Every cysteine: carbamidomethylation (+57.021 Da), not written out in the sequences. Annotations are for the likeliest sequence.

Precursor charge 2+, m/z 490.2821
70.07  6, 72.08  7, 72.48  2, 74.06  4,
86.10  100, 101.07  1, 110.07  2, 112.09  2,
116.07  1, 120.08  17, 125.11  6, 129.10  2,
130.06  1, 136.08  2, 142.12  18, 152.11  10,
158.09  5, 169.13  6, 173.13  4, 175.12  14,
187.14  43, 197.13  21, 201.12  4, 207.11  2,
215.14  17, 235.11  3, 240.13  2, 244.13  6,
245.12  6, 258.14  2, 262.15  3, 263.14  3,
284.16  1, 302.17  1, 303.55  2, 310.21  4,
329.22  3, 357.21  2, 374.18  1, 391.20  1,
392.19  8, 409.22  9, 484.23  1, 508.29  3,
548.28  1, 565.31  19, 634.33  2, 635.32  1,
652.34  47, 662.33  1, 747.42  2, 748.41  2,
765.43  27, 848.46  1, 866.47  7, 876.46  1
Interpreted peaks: 175.12 = y1 | 262.15 = y2 | 409.22 = y3 | 508.29 = y4 | 565.31 = y5 | 652.34 = y6 | 765.43 = y7 | 866.47 = y8 | 215.14 = b2 | 158.09 = y1-NH3 | 245.12 = y2-NH3 | 392.19 = y3-NH3 | 548.28 = y5-NH3 | 634.33 = y6-H2O | 747.42 = y7-H2O | 848.46 = y8-H2O | 197.13 = b2-H2O | 310.21 = b3-H2O | 187.14 = a2 | 173.13 = int LS-CO | 201.12 = int LS | 207.11 = int FS-CO | 235.11 = int FS | 240.13 = int LSG-H2O | 244.13 = int SGV | 258.14 = int LSG | 284.16 = int TLS-H2O | 302.17 = int TLS | 357.21 = int LSGV | 391.20 = int SGVF | 72.08 = imm V | 74.06 = imm T | 86.10 = imm L/I | 112.09 = imm R-NH3 | 120.08 = imm F
Plausible peptides:
1. LTLSGVFSR (high, 99%)
Chemical formula: C44H74N12O13
Calculated monoisotopic mass: 978.5498 Da
Precursor mass error: -0.2 ppm
Cleavages seen: 8 of 8
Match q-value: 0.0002
Measured neutral mass: 978.550 Da

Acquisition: The sample under study is from Staphylococcus aureus. Experimental condition: strain: SA191REV (sequence type 239); material: cells; medium: LB. The digesting enzyme was trypsin. MS used: Q Exactive HF.